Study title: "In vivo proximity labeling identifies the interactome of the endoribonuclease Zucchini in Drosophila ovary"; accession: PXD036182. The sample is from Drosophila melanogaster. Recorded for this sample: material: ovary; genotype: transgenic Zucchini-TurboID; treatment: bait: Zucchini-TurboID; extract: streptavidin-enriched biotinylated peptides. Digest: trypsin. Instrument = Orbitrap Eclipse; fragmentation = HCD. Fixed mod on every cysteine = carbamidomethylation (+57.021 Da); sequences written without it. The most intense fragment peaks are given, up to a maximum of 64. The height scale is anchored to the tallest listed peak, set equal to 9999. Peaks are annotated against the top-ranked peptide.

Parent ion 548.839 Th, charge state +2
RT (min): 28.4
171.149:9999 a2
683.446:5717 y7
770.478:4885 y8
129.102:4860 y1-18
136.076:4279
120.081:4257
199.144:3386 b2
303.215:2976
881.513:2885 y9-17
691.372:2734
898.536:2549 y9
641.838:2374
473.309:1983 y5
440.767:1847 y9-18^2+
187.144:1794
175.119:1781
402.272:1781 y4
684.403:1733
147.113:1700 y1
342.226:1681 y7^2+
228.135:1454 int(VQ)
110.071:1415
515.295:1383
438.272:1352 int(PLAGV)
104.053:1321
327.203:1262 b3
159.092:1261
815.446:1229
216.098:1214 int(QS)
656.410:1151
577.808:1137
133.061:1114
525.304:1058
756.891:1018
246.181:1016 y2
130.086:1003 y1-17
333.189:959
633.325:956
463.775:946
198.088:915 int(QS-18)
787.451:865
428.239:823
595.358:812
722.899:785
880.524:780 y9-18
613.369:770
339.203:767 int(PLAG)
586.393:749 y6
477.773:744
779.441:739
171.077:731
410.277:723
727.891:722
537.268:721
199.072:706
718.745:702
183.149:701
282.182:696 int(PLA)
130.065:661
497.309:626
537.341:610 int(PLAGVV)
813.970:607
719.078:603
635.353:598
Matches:
* VVQSPLAGVVK (almost certain)
Chemical formula: C50H89N13O14 | Calculated monoisotopic mass: 1095.6652 Da | Share of listed intensity explained: 52% | Order not shown by the fragments: G8-V9